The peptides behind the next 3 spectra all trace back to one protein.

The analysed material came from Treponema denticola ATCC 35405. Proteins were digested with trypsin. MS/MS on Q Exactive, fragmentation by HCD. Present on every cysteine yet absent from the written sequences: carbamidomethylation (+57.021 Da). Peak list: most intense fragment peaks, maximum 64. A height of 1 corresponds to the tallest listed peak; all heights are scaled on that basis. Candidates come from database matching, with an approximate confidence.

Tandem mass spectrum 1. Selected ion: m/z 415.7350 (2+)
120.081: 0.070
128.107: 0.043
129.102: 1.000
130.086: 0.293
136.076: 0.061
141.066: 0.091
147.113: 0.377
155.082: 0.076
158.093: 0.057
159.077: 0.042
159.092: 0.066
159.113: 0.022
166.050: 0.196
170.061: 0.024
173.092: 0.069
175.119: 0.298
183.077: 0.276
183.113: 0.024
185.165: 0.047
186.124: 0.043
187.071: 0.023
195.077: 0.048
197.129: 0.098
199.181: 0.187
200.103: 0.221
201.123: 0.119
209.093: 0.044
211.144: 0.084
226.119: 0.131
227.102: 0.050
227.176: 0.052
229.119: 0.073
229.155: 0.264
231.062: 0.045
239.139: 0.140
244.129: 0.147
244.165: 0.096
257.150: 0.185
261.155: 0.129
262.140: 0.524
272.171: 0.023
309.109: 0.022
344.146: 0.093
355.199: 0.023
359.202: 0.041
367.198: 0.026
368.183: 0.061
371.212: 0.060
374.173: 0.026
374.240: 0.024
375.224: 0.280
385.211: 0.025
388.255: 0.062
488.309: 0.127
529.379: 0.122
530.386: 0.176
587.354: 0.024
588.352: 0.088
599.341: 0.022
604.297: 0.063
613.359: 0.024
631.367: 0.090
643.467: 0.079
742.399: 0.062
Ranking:
  IIDDLNK, 85%
Peak assignments: y1 (147.113), y2 (261.155), y3 (374.240), y5 (604.297), b2 (227.176), y1-H2O (129.102), y1-NH3 (130.086), y2-NH3 (244.129), a2 (199.181)

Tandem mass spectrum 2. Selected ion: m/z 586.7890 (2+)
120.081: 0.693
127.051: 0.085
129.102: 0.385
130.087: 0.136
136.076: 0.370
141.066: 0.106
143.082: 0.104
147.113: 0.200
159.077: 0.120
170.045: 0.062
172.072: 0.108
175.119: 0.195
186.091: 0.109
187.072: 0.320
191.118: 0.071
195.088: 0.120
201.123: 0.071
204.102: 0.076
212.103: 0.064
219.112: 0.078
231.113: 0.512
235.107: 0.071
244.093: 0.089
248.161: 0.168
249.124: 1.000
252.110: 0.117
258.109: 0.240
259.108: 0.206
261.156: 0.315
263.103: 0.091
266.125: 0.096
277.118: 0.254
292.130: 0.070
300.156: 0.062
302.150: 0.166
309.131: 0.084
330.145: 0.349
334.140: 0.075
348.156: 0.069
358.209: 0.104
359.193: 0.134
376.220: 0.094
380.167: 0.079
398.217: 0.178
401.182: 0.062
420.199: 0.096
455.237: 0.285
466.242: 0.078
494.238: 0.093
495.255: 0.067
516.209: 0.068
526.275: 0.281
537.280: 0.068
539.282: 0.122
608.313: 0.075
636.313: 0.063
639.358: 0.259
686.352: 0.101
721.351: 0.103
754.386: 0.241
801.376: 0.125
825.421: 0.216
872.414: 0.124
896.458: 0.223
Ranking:
  EFAADLAGHNK, 99%
Peak assignments: y1 (147.113), y2 (261.156), y3 (398.217), y4 (455.237), y5 (526.275), y6 (639.358), y7 (754.386), y8 (825.421), y9 (896.458), b2 (277.118), b3 (348.156), y1-H2O (129.102), y1-NH3 (130.087), b2-H2O (259.108), b3-H2O (330.145), b4-H2O (401.182), b5-H2O (516.209), a2 (249.124), internal AA (143.082), internal AD-CO (159.077), internal AD (187.072), internal FA-CO (191.118), internal GH (195.088), internal FA (219.112), internal HN (252.110), internal AAD (258.109), internal AGH (266.125), internal ADL (300.156), internal GHN (309.131), internal AGHN (380.167), imm F (120.081)

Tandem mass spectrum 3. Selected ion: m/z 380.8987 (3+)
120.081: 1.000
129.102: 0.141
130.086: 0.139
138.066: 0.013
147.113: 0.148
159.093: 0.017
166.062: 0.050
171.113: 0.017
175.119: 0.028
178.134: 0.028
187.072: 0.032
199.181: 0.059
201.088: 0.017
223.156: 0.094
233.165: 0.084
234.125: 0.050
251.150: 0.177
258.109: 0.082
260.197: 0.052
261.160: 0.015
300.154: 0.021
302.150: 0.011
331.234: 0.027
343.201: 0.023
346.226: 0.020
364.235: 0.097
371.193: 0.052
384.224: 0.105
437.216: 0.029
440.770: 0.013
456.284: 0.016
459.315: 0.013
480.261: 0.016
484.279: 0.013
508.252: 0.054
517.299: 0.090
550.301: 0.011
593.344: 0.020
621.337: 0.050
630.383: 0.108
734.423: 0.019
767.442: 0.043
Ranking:
  FLLHLGEALK, 99%
Peak assignments: y1 (147.113), y2 (260.197), y3 (331.234), y5 (517.299), y6 (630.383), y7 (767.442), y7++ (384.224), y8++ (440.770), b2 (261.160), y1-H2O (129.102), y1-NH3 (130.086), a2 (233.165), internal LG (171.113), internal GE (187.072), internal EA (201.088), internal LH-CO (223.156), internal LH (251.150), internal GEA (258.109), internal LGE (300.154), internal LLH (364.235), internal LGEA (371.193), internal HLGE (437.216), imm F (120.081)

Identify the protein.
ABC transporter, ATP-binding/permease protein (TDE_0691, Q73PV5).

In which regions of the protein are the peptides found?
IIDDLNK (35-41), FLLHLGEALK (186-195), EFAADLAGHNK (307-317).

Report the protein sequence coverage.
Together they cover 28 out of 528 residues (5%).